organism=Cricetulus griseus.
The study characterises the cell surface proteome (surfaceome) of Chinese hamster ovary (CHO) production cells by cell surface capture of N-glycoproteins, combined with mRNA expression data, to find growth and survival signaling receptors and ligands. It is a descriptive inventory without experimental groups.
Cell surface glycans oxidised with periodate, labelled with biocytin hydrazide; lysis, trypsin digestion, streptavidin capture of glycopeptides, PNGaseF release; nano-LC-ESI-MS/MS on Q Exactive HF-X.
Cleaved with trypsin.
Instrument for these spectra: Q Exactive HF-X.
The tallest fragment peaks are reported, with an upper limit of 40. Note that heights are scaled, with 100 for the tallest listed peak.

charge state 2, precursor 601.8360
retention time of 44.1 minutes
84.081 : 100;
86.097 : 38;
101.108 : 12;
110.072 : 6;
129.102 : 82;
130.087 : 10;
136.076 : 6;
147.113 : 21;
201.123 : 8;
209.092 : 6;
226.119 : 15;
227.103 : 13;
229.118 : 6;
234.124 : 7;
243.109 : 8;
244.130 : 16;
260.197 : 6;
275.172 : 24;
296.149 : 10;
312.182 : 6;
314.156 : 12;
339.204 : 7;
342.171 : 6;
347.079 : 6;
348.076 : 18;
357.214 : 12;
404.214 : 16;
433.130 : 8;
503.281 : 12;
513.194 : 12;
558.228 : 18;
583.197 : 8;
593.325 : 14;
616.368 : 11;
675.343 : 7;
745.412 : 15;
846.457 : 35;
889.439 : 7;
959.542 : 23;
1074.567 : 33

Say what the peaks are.
147.113 [y1], 275.172 [y3], 404.214 [y4], 503.281 [y5], 616.368 [y6], 745.412 [y7], 846.457 [y8], 959.542 [y9], 1074.567 [y10], 244.130 [b2], 357.214 [b3], 129.102 [y1-H2O], 130.087 [y1-NH3], 201.123 [y2-NH3], 226.119 [b2-H2O], 227.103 [b2-NH3], 339.204 [b3-H2O], 101.108 [a1], 593.325 [precursor-NH3^2+], 229.118 [internal-N(+0.98)I], 84.081 [imm. K-NH3], 86.097 [imm. L/I]

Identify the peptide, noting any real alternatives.
KN(+0.98)ITELVEGAK
Confidence in the match: 99%
Other contenders: nothing close

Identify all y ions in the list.
y1, y3, y4, y5, y6, y7, y8, y9 and y10.

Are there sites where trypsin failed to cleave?
Count: 1. Location: after K1.

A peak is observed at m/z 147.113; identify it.
The peak at m/z 147.113 is assigned to y1, which represents the last residue (K), charge 1+.